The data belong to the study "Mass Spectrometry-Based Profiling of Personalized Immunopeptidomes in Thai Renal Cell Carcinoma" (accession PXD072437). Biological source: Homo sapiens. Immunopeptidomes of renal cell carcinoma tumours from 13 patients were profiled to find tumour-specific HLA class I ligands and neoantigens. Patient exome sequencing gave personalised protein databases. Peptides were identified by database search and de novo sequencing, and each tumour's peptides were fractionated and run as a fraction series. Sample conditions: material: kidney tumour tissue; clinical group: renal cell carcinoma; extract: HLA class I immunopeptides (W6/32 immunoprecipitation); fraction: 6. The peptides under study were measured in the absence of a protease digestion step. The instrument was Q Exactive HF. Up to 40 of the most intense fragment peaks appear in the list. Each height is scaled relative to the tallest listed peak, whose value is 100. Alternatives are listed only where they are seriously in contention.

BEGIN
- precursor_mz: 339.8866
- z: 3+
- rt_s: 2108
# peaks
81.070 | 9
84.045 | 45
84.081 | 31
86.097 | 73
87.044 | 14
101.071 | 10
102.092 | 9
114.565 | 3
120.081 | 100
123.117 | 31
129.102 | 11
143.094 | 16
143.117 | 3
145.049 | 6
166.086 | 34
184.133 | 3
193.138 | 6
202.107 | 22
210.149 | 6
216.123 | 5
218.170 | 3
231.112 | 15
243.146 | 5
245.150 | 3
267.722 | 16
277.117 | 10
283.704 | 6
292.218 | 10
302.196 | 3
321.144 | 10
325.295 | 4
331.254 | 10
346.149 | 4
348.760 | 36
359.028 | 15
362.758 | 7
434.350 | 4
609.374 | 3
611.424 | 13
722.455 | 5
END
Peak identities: [(84.045, "imm(Q-NH3)"), (84.081, "imm(K-NH3)"), (86.097, "imm(L/I)"), (101.071, "imm(Q)"), (120.081, "imm(F)"), (166.086, "y(1)"), (277.117, "y(2)-NH3"), (362.758, "b(7)²⁺"), (611.424, "b(6)")]
Rank 1: KAKIGLIQF (90%)
Modifications: none
Molecular formula: C49H84N12O11
Calculated mass: 1016.6383 Da
Precursor error: -0.3 ppm
Intensity explained: 52%
Backbone bonds with an ion: 3 of 8
Source protein: T-complex protein 1 subunit delta (CCT4, P50991)
Residues: 243-251
Organism: Homo sapiens
Measured neutral mass: 1016.638 Da
Residues the ladder does not order: K1-L6